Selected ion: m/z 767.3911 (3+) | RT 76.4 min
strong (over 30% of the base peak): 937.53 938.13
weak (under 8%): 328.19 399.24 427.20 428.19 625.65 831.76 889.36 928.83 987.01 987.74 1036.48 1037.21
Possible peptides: {"IDVVPN[+0.9840]GWGTPLEVFEHVYK": "65%", "something unlisted": "35%"}
Neutral mass: 2299.151 Da
Peak annotations: y14++ (831.76), y15++ (889.36), y16++ (937.53), y18++ (1036.48), b3 (328.19), b4 (427.20), a4 (399.24), b4 isotope (428.19)

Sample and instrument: organism=Bacteroides thetaiotaomicron. The sample: strain: 3731. Proteins were subjected to digestion with trypsin. Note that the data were acquired on LTQ Orbitrap Classic with CID fragmentation. Fragment tolerance: 0.5 m/z.